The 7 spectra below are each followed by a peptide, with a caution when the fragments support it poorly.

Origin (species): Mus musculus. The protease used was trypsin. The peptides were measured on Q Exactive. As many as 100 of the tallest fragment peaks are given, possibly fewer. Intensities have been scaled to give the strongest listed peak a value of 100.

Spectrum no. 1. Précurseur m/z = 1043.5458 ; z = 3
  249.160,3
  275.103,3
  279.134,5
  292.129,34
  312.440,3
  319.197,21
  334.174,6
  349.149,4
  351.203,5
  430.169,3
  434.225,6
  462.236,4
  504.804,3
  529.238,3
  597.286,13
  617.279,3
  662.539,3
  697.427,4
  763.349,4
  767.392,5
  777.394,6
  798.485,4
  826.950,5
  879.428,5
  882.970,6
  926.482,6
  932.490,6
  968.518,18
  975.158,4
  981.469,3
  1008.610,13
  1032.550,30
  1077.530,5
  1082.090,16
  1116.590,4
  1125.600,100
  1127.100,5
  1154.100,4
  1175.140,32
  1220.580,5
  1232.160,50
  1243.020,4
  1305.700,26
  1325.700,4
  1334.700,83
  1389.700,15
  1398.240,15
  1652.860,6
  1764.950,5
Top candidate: GLYQGFNVSVQ(deam)GIIIYRAAYFGIYDTAK, 0.65; none of these, 0.35
Assigned peaks:
internal YQ 292.129
y3 319.197
b3 334.174
y4 434.225
b4 462.236
y5 597.286
b7-NH3 763.349
y7 767.392
b8 879.428
y15^2 882.970
y25^3 932.490
y18^2 1032.550
y9 1077.530
y19^2 1082.090
y20-H2O^2 1116.590
y20^2 1125.600
y21^2 1175.140
y22^2 1232.160
y23^2 1305.700
y24-NH3^2 1325.700
y25-NH3^2 1389.700
y25^2 1398.240
y15 1764.950

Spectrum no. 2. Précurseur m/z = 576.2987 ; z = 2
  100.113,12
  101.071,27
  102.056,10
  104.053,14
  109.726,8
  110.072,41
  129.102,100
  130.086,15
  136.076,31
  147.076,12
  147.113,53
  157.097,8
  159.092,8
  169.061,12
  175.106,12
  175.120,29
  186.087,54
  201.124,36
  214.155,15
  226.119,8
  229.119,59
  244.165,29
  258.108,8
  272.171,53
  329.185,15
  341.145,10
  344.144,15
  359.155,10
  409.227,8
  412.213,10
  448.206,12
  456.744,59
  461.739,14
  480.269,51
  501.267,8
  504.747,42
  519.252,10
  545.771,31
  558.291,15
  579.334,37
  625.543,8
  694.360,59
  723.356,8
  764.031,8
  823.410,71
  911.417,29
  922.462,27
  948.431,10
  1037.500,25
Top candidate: LDVEDVAHPR at M+1, 0.99
Modified residues: none
Assigned peaks:
immonium E 102.056
immonium H 110.072
y1 175.120
a2 201.124
b2 229.119
y2 272.171
internal DVE 344.144
y3 409.227
y7^2 412.213
y8^2 461.739
y4 480.269
y9^2 519.252
y5 579.334
y6 694.360
y7 823.410
y8 922.462
y9 1037.500

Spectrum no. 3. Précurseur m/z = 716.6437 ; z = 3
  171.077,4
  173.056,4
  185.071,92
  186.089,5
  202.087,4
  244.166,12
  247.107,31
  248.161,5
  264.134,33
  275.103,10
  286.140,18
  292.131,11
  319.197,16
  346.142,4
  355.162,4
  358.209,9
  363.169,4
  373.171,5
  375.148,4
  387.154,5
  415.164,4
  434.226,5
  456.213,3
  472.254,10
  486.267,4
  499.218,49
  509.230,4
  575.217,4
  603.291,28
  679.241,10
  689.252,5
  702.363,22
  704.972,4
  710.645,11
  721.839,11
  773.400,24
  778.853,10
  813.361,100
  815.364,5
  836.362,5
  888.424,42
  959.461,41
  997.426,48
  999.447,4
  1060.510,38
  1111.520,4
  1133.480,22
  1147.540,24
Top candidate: QYANDNGVDGVW(ox)TYDDATK, 0.65; none of these, 0.35
Assigned peaks:
internal DG 173.056
internal AN 186.089
y2 248.161
a2 264.134
b2-NH3 275.103
b2 292.131
y3 319.197
b3-NH3 346.142
b3 363.169
y4 434.226
y8-H2O^2 499.218
b5-NH3 575.217
b6-NH3 689.252
parent-H2O^3 710.645
y13^2 721.839
y14^2 778.853
y7 813.361
y15^2 836.362
y8-H2O 997.426
b11 1133.480

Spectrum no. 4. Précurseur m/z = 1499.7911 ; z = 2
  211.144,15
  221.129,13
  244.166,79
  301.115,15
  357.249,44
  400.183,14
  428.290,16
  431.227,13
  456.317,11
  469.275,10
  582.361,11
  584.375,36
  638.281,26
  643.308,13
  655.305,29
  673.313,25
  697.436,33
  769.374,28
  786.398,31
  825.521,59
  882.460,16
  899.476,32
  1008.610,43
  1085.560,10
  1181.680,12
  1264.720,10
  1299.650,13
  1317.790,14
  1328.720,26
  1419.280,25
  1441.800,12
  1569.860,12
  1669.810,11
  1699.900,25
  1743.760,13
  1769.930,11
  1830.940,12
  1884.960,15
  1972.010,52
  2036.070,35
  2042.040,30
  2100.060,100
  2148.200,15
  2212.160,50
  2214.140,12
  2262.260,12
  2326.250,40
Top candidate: NEGVSSVLLGASNAEQLM(ox)ENIGAIQVLPK at M+1, 0.75; NEGVSSVLLGASN(deam)AEQLM(ox)ENIGAIQVLPK, 0.15; NEGVSSVLLGASNAEQ(deam)LM(ox)ENIGAIQVLPK, 0.05
Assigned peaks, taking the likeliest candidate:
internal LP 211.144
y2 244.166
b3 301.115
y3 357.249
b4 400.183
y4 456.317
y5 584.375
b7-H2O 655.305
b7 673.313
b8-NH3 769.374
b8 786.398
y8 825.521
b9-NH3 882.460
b9 899.476
y11 1181.680
y12-CH4SO 1264.720
b14 1299.650
y12 1328.720
y13 1441.800
y14 1569.860
b17 1669.810
y16 1769.930
y19 2042.040
y21 2212.160

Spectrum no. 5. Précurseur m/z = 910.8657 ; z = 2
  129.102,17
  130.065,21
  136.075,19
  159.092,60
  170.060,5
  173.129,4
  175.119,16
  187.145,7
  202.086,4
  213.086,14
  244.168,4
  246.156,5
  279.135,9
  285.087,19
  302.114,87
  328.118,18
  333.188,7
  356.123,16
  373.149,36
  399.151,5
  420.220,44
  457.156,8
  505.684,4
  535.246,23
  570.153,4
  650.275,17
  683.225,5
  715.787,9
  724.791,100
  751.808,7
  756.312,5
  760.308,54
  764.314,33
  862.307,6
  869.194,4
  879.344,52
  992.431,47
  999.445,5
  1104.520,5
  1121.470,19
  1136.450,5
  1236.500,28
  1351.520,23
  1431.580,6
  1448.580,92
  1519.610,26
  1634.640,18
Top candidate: WDAPDDELDNDN(deam)SSAR, 0.99
Modified residues: deamidation on N12
Assigned peaks:
immonium W 159.092
y1 175.119
internal PD 213.086
y2 246.156
b2 302.114
y3 333.188
b3 373.149
internal DAPD 399.151
y4 420.220
internal PDDE 457.156
y5 535.246
y6 650.275
y13-H2O^2 715.787
y13^2 724.791
y14^2 760.308
y7 764.314
y8-NH3 862.307
y8 879.344
y9 992.431
y10 1121.470
y11 1236.500
y12 1351.520
y13 1448.580
y14 1519.610
y15 1634.640

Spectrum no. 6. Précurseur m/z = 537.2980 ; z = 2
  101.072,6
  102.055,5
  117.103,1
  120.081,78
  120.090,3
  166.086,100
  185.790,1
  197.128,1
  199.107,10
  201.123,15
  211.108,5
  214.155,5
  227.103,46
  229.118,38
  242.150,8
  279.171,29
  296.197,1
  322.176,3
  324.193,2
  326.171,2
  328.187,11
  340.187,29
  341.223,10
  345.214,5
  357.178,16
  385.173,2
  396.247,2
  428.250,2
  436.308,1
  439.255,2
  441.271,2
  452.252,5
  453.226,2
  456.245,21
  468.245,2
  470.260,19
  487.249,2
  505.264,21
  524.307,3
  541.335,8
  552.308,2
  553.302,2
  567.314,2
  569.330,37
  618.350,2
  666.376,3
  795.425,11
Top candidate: VEVQLPELF, 0.99
Modified residues: none
Assigned peaks:
immonium Q 101.072
immonium E 102.055
immonium F 120.081
y1 166.086
internal PE-CO 199.107
a2 201.123
b2-H2O 211.108
internal QL-CO 214.155
internal PE 227.103
b2 229.118
internal QL 242.150
y2 279.171
internal LPE-H2O 322.176
b3 328.187
internal LPE 340.187
internal EVQ 357.178
a4 428.250
b4 456.245
internal QLPE 468.245
internal EVQL 470.260
y4 505.264
a5 541.335
b5-NH3 552.308
b5 569.330
y5 618.350
b6 666.376
b7 795.425

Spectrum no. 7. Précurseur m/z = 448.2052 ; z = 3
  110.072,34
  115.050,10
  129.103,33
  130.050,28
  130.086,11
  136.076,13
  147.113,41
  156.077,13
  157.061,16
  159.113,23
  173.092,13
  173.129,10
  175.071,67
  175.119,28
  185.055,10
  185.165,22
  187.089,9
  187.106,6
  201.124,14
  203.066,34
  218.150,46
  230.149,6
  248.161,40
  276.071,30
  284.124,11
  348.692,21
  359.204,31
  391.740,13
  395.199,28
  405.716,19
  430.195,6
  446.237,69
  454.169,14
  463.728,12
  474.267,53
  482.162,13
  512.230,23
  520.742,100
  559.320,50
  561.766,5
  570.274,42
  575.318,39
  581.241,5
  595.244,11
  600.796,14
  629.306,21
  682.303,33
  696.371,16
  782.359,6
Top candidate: DSVDDNHLSPSR at M+1, 0.99
Modified residues: none
Assigned peaks:
immonium H 110.072
internal SV-CO 159.113
internal LS-CO 173.129
a2 175.071
y1 175.119
b2-H2O 185.055
internal SV 187.106
internal LS 201.124
b2 203.066
b3-H2O 284.124
y6^2 348.692
y3 359.204
y7^2 405.716
y4 446.237
internal DDNH 482.162
y9-NH3^2 512.230
y9^2 520.742
y5 559.320
y10-NH3^2 561.766
y10^2 570.274
y6 696.371